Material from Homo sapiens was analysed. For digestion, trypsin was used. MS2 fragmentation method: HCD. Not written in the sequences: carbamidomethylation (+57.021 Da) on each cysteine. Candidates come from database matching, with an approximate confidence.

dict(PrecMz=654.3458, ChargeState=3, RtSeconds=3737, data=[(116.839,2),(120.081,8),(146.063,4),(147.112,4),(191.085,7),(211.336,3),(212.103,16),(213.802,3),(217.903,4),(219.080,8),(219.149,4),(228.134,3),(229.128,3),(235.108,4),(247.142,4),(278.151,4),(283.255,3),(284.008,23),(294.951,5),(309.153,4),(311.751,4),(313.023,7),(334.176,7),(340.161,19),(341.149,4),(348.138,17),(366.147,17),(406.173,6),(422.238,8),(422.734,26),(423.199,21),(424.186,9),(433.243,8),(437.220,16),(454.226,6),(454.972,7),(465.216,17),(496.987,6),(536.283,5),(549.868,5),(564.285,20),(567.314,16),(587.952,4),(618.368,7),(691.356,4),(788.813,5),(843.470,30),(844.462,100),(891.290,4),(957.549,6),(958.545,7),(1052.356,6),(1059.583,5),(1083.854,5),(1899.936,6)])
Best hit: MSFVVPNQTLPQ[Deamidated]LNIMK
Estimated probability: 90%
Alternatives: MSFVVPNQTLPQLN[Deamidated]IMK 5%
Positional isomers that this scan does not fully resolve.
Monoisotopic mass: 1960.0162 Da
Protein match: Inositol polyphosphate 5-phosphatase OCRL (OCRL, Q01968)
Protein positions: 397-413
Taxon: Homo sapiens
Measured neutral mass: 1960.016 Da
Residues whose order the peaks leave open: M1-S2, P6-T9, P11-Q12, L13-I15
Peaks accounted for (best match): 120.081 (imm F); 147.112 (y1); 191.085 (a2); 212.103 (PN internal); 219.080 (b2); 219.149 (FV-CO internal); 228.134 (LN internal); 235.108 (SF internal); 247.142 (FV internal); 278.151 (y2); 334.176 (SFV internal); 340.161 (PNQ internal); 348.138 (b3-H2O); 366.147 (b3); 422.734 (y7^2+); 433.243 (SFVV internal); 437.220 (a4); 454.226 (PQ[Deamidated]LN internal); 465.216 (b4); 564.285 (b5); 567.314 (PQ[Deamidated]LNI internal); 618.368 (y5); 844.462 (y7); 957.549 (y8)